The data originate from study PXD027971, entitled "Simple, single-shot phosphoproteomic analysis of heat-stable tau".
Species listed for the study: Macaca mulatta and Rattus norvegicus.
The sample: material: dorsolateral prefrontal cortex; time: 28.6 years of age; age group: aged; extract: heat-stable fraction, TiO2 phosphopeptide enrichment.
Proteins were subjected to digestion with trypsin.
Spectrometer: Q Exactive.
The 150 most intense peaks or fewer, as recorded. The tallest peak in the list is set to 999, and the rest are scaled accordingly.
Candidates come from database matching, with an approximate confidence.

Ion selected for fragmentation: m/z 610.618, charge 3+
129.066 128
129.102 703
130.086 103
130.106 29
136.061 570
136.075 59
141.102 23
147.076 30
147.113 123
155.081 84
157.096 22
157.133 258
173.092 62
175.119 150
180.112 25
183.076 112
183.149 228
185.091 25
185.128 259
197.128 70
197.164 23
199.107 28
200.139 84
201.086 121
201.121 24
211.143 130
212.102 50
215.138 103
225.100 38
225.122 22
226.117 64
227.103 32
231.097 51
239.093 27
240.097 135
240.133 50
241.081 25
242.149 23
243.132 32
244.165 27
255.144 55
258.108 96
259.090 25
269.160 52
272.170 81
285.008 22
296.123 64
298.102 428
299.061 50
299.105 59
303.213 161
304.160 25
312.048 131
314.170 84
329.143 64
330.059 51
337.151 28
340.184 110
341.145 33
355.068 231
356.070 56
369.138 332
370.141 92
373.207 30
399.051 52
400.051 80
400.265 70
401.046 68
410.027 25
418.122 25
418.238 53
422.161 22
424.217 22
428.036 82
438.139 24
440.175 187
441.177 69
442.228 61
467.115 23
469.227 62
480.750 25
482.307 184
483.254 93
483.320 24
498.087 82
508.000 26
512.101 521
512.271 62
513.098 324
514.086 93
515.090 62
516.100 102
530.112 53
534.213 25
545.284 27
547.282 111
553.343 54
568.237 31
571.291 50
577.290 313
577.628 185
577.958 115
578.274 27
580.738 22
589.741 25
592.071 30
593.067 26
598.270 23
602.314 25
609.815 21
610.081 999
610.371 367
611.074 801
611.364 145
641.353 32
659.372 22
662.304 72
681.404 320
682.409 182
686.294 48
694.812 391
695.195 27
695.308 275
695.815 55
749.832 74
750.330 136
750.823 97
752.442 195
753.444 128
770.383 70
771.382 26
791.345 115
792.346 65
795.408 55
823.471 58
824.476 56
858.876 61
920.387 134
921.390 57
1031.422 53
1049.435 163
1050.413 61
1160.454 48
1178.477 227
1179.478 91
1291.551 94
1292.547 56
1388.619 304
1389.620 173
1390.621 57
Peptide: IAEQPLEEEEDEDRK
ID confidence: firm, 99%
Other contenders: nothing close
Elemental formula: C75H120N20O33
Theoretical neutral mass: 1828.8327 Da
Intensity explained: 30%
Measured neutral mass: 1828.832 Da
Matched peaks: 129.102 is y1-18; 130.086 is y1-17; 130.106 is y1-18 M+1; 147.113 is y1; 157.133 is a2; 185.128 is b2; 303.213 is y2; 314.170 is b3; 329.143 is int AEQ; 340.184 is int PLE; 418.238 is y3; 424.217 is b4-18; 442.228 is b4; 469.227 is int PLEE; 547.282 is y4; 580.738 is y9-18^2+; 589.741 is y9^2+; 598.270 is int PLEEE; 662.304 is y5; 686.294 is y11-17^2+; 694.812 is y11^2+; 695.308 is y11^2+ M+1; 695.815 is y11^2+ M+2; 749.832 is y12-18^2+; 750.330 is y12-17^2+; 791.345 is y6; 792.346 is y6 M+1; 858.876 is y14^2+; 920.387 is y7; 921.390 is y7 M+1; 1031.422 is y8-18; 1049.435 is y8; 1160.454 is y9-18; 1178.477 is y9; 1179.478 is y9 M+1; 1291.551 is y10; 1292.547 is y10 M+1; 1388.619 is y11; 1389.620 is y11 M+1; 1390.621 is y11 M+2